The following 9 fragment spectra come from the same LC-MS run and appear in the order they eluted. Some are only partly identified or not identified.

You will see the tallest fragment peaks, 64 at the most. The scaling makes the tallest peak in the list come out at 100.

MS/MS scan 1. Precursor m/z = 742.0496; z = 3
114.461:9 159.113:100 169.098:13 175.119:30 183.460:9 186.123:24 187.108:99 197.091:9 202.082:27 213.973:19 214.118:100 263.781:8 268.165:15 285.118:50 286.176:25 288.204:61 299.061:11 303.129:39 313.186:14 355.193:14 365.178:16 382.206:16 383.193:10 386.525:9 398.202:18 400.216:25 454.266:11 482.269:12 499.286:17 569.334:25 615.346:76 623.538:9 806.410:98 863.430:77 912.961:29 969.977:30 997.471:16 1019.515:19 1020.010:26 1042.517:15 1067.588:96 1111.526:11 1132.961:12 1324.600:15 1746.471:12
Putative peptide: SVVNVNPTNTRPQSDTPEIR (prob. 90%)
Calculated mass: 2223.1244 Da; Neutral mass: 2223.127 Da
Peaks accounted for:
mz,ion
159.113,a2
169.098,b2-18
175.119,y1
186.123,int(VN-28)
187.108,b2
214.118,int(VN)
268.165,b3-18
286.176,b3
288.204,y2
313.186,int(VVN)
382.206,b4-18
383.193,b4-17
400.216,b4
499.286,b5
615.346,y5
806.410,y14^2+
863.430,y15^2+
912.961,y16^2+
969.977,y17^2+
1019.515,y18^2+
1020.010,y18^2+ isotope
1042.517,y9

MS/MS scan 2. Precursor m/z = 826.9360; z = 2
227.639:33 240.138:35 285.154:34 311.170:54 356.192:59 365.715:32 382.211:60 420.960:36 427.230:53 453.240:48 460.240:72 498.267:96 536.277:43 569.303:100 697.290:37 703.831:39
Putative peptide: AAAAAAAAAPAAAATAPTTAA (prob. 85%) or anything else (prob. 15%)
Calculated mass: 1651.8529 Da; Neutral mass: 1651.857 Da
Peaks accounted for:
mz,ion
285.154,b4
311.170,int(AAAP)
356.192,b5
382.211,int(PAAAA)
427.230,b6
460.240,y5
498.267,b7
569.303,b8

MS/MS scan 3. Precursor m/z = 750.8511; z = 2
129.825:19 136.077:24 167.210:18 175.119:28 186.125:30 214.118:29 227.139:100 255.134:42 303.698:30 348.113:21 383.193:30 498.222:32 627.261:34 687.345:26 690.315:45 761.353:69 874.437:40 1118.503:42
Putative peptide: (+26.02)-DLQDELAGNSEQR (prob. 90%)
Calculated mass: 1499.6852 Da; Neutral mass: 1499.688 Da
Peaks accounted for:
mz,ion
175.119,y1
227.139,a2
255.134,b2
383.193,b3
498.222,b4
627.261,b5
690.315,y6
761.353,y7
874.437,y8
1118.503,y10

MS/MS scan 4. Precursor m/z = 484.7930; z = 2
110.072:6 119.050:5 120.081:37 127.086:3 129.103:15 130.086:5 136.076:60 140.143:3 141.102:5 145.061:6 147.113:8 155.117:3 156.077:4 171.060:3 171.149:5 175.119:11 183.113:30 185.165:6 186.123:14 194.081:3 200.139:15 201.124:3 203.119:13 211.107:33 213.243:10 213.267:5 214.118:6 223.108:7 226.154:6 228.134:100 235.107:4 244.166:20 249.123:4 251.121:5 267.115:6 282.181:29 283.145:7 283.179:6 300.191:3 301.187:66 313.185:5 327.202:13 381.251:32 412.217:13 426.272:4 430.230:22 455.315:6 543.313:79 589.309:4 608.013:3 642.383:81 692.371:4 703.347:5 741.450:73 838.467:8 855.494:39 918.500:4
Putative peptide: LNVVLEGPK (prob. 99%)
Calculated mass: 967.5702 Da; Neutral mass: 967.571 Da
Peaks accounted for:
mz,ion
129.103,y1-18
130.086,y1-17
147.113,y1
186.123,int(NV-28)
200.139,a2
211.107,b2-17
214.118,int(NV)
226.154,y2-18
228.134,b2
244.166,y2
283.179,y3-18
301.187,y3
313.185,y6-17^2+
327.202,b3
412.217,y4-18
426.272,b4
430.230,y4
543.313,y5
642.383,y6
741.450,y7
838.467,y8-17
855.494,y8

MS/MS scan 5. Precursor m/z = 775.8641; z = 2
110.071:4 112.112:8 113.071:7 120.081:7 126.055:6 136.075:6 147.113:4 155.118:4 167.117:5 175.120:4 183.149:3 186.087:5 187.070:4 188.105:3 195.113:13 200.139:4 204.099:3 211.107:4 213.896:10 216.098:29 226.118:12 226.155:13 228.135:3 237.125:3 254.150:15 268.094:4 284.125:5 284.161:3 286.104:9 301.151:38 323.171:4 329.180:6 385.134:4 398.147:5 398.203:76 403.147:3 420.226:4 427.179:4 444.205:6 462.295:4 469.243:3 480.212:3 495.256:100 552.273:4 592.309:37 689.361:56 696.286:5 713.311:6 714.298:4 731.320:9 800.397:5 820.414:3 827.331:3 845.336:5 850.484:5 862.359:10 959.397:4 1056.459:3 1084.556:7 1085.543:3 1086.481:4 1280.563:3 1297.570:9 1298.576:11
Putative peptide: TNIDESAMPPPPPQG (prob. 99%)
Calculated mass: 1549.7083 Da; Neutral mass: 1549.714 Da
Peaks accounted for:
mz,ion
167.117,int(PP-28)
186.087,y2-18
187.070,y2-17
188.105,a2
195.113,int(PP)
200.139,int(NI-28)
204.099,y2
216.098,b2
226.118,int(PQ)
228.135,int(NI)
284.125,y3-17
301.151,y3
323.171,int(PPQ)
329.180,b3
398.203,y4
403.147,int(DESA)
420.226,int(PPPQ)
427.179,b4-17
444.205,b4
495.256,y5
592.309,y6
689.361,y7
713.311,b7-18
714.298,b7-17
731.320,b7
845.336,b8-17
862.359,b8
1056.459,b10

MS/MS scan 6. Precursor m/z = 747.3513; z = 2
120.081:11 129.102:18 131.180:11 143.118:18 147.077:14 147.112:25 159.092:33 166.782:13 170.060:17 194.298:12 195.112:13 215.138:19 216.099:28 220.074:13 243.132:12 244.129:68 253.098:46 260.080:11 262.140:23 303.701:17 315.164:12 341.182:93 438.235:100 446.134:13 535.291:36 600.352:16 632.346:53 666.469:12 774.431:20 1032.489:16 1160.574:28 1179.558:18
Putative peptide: TNIDESAMPPPPPQ (prob. 99%)
Calculated mass: 1492.6868 Da; Neutral mass: 1492.688 Da
Peaks accounted for:
mz,ion
147.077,y1
195.112,int(PP)
216.099,b2
244.129,y2
341.182,y3
438.235,y4
535.291,y5
632.346,y6
1032.489,y10-18

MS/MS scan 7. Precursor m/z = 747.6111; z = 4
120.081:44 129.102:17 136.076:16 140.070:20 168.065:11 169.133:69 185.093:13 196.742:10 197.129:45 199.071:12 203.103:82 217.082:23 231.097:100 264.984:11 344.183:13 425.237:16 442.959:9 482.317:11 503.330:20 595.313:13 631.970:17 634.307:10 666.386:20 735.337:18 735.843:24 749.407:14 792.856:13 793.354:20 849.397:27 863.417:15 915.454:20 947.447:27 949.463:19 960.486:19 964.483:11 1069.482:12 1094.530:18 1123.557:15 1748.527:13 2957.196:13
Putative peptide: TELNYKNTEPVLDSDGSYFM(+15.99)YSKLR as its M+1 isotope (prob. 99%)
Calculated mass: 2985.4066 Da; Neutral mass: 2986.415 Da (M+1 peak)
Peaks accounted for:
mz,ion
120.081,Imm-F
136.076,Imm-Y
169.133,int(PV-28)
197.129,int(PV)
203.103,a2
231.097,b2
344.183,b3
425.237,int(PVLD)
503.330,y4
631.970,y16^3+
634.307,y10^2+
666.386,y5
735.337,y12^2+
735.843,y12^2+ isotope
792.856,y13^2+
793.354,y13^2+ isotope
849.397,y14^2+
863.417,b7
915.454,y16-64^2+
947.447,y16^2+
960.486,y7
964.483,b8
1123.557,y8

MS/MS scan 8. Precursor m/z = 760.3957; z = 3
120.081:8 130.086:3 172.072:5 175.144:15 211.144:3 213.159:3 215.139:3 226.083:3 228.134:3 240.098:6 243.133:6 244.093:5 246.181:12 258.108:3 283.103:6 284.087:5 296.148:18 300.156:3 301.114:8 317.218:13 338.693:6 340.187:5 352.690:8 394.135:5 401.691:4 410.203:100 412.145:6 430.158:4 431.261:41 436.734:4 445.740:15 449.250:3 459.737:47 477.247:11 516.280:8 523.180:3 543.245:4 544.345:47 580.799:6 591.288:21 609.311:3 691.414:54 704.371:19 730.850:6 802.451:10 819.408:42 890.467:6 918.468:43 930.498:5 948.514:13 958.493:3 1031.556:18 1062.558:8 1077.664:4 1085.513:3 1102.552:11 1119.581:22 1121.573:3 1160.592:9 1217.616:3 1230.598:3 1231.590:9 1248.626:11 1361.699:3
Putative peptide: unidentified
Neutral mass: 2278.165 Da

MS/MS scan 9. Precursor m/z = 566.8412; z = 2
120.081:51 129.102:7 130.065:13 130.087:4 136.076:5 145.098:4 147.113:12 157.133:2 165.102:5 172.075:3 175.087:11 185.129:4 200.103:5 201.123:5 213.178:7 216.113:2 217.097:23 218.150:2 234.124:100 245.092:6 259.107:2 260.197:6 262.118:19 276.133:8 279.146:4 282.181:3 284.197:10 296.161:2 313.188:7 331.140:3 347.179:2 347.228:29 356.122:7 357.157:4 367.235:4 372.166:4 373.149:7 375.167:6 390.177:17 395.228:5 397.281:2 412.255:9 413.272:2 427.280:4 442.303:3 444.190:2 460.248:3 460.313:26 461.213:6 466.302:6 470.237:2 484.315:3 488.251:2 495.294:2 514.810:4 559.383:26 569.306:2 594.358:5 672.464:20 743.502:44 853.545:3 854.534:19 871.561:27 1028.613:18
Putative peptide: NFQAIVISLK (prob. 99%)
Calculated mass: 1131.6652 Da; Neutral mass: 1131.668 Da
Peaks accounted for:
mz,ion
120.081,Imm-F
129.102,y1-18
130.087,y1-17
147.113,y1
157.133,int(AI-28)
185.129,int(AI)
200.103,int(QA)
201.123,int(IS)
234.124,a2
245.092,b2-17
260.197,y2
262.118,b2
276.133,int(FQ)
284.197,int(AIV)
313.188,int(QAI)
347.228,y3
372.166,b3-18
373.149,b3-17
390.177,b3
397.281,int(AIVI)
412.255,int(QAIV)
413.272,int(IVIS)
427.280,y8-18^2+
442.303,y4-18
444.190,b4-17
460.313,y4
461.213,b4
559.383,y5
672.464,y6
743.502,y7
853.545,y8-18
854.534,y8-17
871.561,y8

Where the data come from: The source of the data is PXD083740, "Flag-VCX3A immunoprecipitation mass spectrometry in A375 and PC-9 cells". Derived from Homo sapiens. The study identifies proteins associated with VCX3A in the nuclei of A375 melanoma and PC-9 lung adenocarcinoma cells. Cells carrying a doxycycline-inducible 3xFlag-VCX3A construct were grown with or without doxycycline, and the uninduced samples served as matched anti-Flag immunoprecipitation controls. Nuclear extracts by sequential fractionation, anti-Flag immunoprecipitation with Protein A/G beads, acid elution, trypsin digestion; label-free DDA LC-MS/MS on Q Exactive HF Orbitrap. Recorded for this sample: material: nuclear extract; genotype: doxycycline-inducible 3xFlag-VCX3A; extract: anti-Flag immunoprecipitate. Peptides were generated by digestion with trypsin. Instrument: Q Exactive HF; fragmentation: HCD.